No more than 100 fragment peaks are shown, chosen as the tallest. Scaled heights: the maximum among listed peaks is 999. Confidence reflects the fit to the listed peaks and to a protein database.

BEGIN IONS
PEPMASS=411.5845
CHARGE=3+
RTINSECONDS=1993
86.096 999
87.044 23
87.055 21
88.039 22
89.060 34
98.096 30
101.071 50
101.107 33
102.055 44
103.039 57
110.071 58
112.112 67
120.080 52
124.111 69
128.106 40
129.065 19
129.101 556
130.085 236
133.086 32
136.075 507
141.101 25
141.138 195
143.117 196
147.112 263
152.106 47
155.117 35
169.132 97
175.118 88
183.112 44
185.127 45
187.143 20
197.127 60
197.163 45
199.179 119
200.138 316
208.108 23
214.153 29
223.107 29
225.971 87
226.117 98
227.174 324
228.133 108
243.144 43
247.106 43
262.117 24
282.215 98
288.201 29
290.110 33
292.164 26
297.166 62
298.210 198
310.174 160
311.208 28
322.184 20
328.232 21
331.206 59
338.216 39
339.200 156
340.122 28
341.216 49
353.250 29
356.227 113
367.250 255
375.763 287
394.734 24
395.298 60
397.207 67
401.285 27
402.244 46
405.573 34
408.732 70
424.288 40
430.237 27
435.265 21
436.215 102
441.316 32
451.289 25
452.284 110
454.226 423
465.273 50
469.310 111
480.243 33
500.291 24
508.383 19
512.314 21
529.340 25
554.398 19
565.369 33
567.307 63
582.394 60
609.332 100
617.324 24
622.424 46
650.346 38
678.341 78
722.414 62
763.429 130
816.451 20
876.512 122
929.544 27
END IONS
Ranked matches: no reliable match
Observed mass: 1231.732 Da

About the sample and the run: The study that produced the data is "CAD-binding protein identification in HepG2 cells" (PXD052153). The analysed material came from Homo sapiens. Experimental condition: strain: HepG2; material: cell lysate; genotype: stable expression of FLAG-tagged CAD; treatment: pull-down with bait FLAG-CAD; extract: anti-FLAG M2 affinity purification, on-bead tryptic digest. Enzyme used for proteolysis: trypsin. Which instrument and fragmentation? Q Exactive and HCD.